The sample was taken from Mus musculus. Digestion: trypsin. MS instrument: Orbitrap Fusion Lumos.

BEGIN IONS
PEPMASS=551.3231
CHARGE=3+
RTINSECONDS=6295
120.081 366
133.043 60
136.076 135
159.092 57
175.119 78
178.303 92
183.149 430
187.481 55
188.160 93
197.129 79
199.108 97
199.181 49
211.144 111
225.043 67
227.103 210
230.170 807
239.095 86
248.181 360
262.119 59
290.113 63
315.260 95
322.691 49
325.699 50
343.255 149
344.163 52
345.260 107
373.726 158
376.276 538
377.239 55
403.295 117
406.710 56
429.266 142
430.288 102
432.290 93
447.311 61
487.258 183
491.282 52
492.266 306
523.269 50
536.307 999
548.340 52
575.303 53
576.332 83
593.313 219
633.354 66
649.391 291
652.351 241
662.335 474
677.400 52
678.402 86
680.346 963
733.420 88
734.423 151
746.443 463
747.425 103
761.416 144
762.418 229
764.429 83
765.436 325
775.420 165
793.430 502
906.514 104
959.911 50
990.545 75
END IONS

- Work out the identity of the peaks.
  m/z 376.276: y1
m/z 536.307: y2
m/z 649.391: y3
m/z 746.443: y4
m/z 373.726: y4²⁺
m/z 377.239: b1
m/z 492.266: b2
m/z 593.313: b3
m/z 680.346: b4
m/z 793.430: b5
m/z 906.514: b6
m/z 575.303: b3-H2O
m/z 662.335: b4-H2O
m/z 775.420: b5-H2O
m/z 652.351: a4
m/z 765.436: a5
m/z 183.149: internal LP-CO
m/z 211.144: internal LP
m/z 120.081: imm. F
m/z 133.043: imm. C(cam)
m/z 230.170: intact tag

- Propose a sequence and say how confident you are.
  [TMT6plex]-FDTSILPIC[Carbamidomethyl]K[TMT6plex] [99%]

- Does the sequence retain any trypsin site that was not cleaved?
  None were missed.

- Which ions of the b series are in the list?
  b1, b2, b3, b4, b5 and b6.

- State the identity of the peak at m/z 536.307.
  At m/z 536.307: y2, corresponding to the last 2 residues (CK), charge 1+.